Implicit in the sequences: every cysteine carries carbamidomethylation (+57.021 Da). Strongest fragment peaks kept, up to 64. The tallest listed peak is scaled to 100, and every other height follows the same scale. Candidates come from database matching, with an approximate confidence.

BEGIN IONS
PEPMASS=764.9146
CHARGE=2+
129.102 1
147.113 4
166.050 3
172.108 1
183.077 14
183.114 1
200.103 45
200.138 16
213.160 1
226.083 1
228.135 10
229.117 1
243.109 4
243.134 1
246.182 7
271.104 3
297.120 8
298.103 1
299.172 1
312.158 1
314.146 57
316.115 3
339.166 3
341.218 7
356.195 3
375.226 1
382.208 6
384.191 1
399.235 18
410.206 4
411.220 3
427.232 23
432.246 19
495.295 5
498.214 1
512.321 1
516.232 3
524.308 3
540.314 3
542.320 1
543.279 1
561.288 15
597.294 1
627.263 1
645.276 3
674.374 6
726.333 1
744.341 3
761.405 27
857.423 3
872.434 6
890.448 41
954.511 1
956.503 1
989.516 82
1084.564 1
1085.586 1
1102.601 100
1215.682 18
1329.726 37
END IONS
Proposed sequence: AQNIIVESIEGEVK
How sure: very high
Not ruled out: nothing close
Modified residues: none
Explained intensity: 92%
Cleavages seen: 12 of 13
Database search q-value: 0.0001
Measured neutral mass: 1527.815 Da
Explained peaks: 1102.601 is y10; 989.516 is y9; 314.146 is b3; 200.103 is b2; 890.448 is y8; 1329.726 is y12; 761.405 is y7; 427.232 is b4; 432.246 is y4; 1215.682 is y11; 399.235 is a4; 200.138 is internal NI-CO; 561.288 is y5; 183.077 is b2-NH3; 228.135 is internal NI; 297.120 is b3-NH3; 341.218 is internal NII; 246.182 is y2; 872.434 is y8-H2O; 674.374 is y6; 147.113 is y1; 410.206 is b4-NH3; 243.109 is internal QN; 540.314 is b5; 316.115 is internal EGE; 356.195 is internal QNI; 543.279 is y5-H2O; 375.226 is y3; 512.321 is a5; 172.108 is a2; 243.134 is internal IE; 129.102 is y1-H2O; 298.103 is internal EGE-H2O; 229.117 is internal VE; 213.160 is internal IV

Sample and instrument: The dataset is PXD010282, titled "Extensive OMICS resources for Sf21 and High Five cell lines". The study's record names Spodoptera frugiperda and Trichoplusia ni. Conditions of this sample: strain: High Five; material: cells; extract: tryptic peptides, high pH reversed-phase prefractionated; method: MaxQuant Andromeda peak list, HCD FTMS. The peptides result from digestion with trypsin. The software merged each recognised isotope cluster into one peak at charge 1.